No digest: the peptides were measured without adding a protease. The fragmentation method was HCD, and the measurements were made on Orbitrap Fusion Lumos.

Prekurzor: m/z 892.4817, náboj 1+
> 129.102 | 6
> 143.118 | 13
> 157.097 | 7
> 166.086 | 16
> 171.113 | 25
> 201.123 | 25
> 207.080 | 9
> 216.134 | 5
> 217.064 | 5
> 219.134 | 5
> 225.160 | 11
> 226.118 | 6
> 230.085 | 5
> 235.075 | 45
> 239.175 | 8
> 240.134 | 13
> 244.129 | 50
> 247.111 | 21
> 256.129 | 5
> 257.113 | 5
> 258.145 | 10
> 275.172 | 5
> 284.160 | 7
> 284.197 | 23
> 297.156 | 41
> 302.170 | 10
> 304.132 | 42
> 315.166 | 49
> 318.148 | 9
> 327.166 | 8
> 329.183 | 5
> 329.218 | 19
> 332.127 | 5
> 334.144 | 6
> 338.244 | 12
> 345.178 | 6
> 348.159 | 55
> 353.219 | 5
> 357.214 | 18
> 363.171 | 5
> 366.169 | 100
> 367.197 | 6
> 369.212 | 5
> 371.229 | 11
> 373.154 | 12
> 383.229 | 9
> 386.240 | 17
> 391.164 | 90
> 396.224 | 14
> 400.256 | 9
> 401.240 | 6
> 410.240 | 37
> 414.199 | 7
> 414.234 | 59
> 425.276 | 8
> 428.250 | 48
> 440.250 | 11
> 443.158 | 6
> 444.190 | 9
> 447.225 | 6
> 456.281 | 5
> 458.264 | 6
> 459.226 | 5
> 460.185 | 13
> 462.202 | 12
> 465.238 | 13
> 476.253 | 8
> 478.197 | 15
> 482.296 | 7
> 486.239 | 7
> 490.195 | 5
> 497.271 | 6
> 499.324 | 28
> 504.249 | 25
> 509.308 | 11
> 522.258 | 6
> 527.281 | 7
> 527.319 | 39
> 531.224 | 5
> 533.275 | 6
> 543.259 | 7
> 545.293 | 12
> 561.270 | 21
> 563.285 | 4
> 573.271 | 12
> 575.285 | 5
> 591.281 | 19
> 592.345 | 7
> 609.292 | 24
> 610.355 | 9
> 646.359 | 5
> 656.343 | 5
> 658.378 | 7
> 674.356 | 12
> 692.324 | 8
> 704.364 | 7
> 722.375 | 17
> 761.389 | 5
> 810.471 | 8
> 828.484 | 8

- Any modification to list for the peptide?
  Yes, the peptide bears oxidation on M7.

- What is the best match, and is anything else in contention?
  AVISGVM[Oxidation]SL (prob. 99%)

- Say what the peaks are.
  143.118 -> a2 | 171.113 -> b2 | 201.123 -> y2-H2O | 219.134 -> y2 | 226.118 -> SGV-H2O internal | 240.134 -> ISG-H2O internal | 244.129 -> SGV internal | 258.145 -> ISG internal | 284.197 -> b3 | 302.170 -> y3-CH4SO | 304.132 -> GVM[Oxidation] internal | 334.144 -> VM[Oxidation]S internal | 348.159 -> y3-H2O | 353.219 -> b4-H2O | 357.214 -> VISG internal | 366.169 -> y3 | 371.229 -> b4 | 391.164 -> SGVM[Oxidation] internal | 400.256 -> a5 | 401.240 -> y4-CH4SO | 410.240 -> b5-H2O | 428.250 -> b5 | 447.225 -> y4-H2O | 458.264 -> y5-CH4SO | 465.238 -> y4 | 499.324 -> a6 | 504.249 -> y5-H2O | 509.308 -> b6-H2O | 522.258 -> y5 | 527.319 -> b6 | 545.293 -> y6-CH4SO | 591.281 -> y6-H2O | 609.292 -> y6 | 610.355 -> b7-CH4SO | 646.359 -> a7 | 656.343 -> b7-H2O | 658.378 -> y7-CH4SO | 674.356 -> b7 | 704.364 -> y7-H2O | 722.375 -> y7 | 761.389 -> b8 | 828.484 -> p-CH4SO

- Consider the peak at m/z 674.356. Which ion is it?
  The peak at m/z 674.356 is b7: the first 7 residues (AVISGVM), charge 1+.

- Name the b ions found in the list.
  b2, b3, b4, b5, b6, b7 and b8.